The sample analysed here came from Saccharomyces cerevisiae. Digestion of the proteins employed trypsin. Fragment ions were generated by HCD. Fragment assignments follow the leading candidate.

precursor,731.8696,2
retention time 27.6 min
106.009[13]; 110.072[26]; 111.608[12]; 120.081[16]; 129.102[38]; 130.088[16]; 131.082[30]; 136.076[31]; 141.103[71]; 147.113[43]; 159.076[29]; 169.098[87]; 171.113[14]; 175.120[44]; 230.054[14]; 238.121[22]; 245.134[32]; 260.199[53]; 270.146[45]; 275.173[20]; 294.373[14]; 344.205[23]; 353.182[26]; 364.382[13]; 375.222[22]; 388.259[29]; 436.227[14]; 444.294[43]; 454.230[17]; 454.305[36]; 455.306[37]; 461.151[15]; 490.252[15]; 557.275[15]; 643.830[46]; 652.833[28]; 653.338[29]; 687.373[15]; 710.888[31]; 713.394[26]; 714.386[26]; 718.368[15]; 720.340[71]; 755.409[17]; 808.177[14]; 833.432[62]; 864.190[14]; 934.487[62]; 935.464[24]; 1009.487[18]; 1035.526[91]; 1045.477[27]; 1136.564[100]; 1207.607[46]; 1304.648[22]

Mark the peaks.
147.113	y1
260.199	y2
375.222	y3
490.252	y4
720.340	y6
833.432	y7
934.487	y8
1035.526	y9
1136.564	y10
1207.607	y11
1304.648	y12
652.833	y12^2
159.076	b2
129.102	y1-H2O
130.088	y1-NH3
643.830	y12-H2O^2
238.121	b3-H2O
131.082	a2
141.103	internal PA-CO
169.098	internal PA
270.146	internal TPA
461.151	internal TEDD
653.338	y12^2 iso1

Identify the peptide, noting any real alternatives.
GTPATTTITEDDIK - 0.99

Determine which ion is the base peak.
What appears at m/z 1136.564 is y10, namely the last 10 residues (TTTITEDDIK), charge 1+.

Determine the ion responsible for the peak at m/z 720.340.
The peak at m/z 720.340 is assigned to y6, which represents the last 6 residues (TEDDIK), charge 1+.